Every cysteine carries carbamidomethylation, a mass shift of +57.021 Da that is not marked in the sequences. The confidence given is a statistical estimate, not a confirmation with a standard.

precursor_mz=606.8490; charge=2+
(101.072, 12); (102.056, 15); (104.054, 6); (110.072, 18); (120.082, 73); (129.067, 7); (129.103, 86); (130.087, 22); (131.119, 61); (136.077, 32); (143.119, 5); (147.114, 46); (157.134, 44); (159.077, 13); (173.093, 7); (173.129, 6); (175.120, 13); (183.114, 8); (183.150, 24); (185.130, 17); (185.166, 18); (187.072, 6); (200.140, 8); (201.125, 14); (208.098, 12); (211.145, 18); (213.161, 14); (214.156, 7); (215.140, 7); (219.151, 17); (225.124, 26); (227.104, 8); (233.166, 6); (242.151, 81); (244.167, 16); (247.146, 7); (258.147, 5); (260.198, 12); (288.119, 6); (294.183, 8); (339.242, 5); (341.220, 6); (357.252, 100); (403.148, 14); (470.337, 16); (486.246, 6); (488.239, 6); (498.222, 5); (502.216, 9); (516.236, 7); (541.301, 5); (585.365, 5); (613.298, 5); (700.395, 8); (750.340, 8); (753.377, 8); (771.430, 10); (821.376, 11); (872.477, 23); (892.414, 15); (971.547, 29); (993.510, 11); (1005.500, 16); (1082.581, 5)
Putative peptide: LQVTADDIPLK
Certainty: 99%
Modified residues: none; Formula: C54H93N13O18; Monoisotopic mass: 1211.6762 Da; Error: +6.0 ppm; Bonds covered: 9 of 10; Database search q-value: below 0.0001; Taxon: Candida albicans; Measured neutral mass: 1211.683 Da; Order not shown by the fragments: L1-Q2
Ions assigned:
(101.072, 12) Q immonium; (102.056, 15) ?; (104.054, 6) ?; (110.072, 18) ?; (120.082, 73) ?; (129.067, 7) ?; (129.103, 86) y1-H2O; (130.087, 22) y1-NH3; (131.119, 61) ?; (136.077, 32) ?; (143.119, 5) ?; (147.114, 46) y1; (157.134, 44) ?; (159.077, 13) ?; (173.093, 7) ?; (173.129, 6) ?; (175.120, 13) ?; (183.114, 8) ?; (183.150, 24) ?; (185.130, 17) ?; (185.166, 18) ?; (187.072, 6) ?; (200.140, 8) ?; (201.125, 14) ?; (208.098, 12) ?; (211.145, 18) ?; (213.161, 14) ?; (214.156, 7) a2; (215.140, 7) ?; (219.151, 17) ?; (225.124, 26) b2-NH3; (227.104, 8) ?; (233.166, 6) ?; (242.151, 81) b2; (244.167, 16) ?; (247.146, 7) ?; (258.147, 5) ?; (260.198, 12) y2; (288.119, 6) internal TAD; (294.183, 8) ?; (339.242, 5) y3-H2O; (341.220, 6) b3; (357.252, 100) y3; (403.148, 14) internal TADD; (470.337, 16) y4; (486.246, 6) ?; (488.239, 6) ?; (498.222, 5) ?; (502.216, 9) ?; (516.236, 7) ?; (541.301, 5) y10-H2O²⁺; (585.365, 5) y5; (613.298, 5) ?; (700.395, 8) y6; (750.340, 8) ?; (753.377, 8) ?; (771.430, 10) y7; (821.376, 11) ?; (872.477, 23) y8; (892.414, 15) ?; (971.547, 29) y9; (993.510, 11) ?; (1005.500, 16) ?; (1082.581, 5) y10-NH3

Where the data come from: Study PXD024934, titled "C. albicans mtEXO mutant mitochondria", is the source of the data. Taxonomy: Candida albicans. Sample conditions: material: isolated mitochondria; extract: FASP trypsin digest. The protease here was trypsin. MS instrument: LTQ Orbitrap Elite | fragmentation: HCD.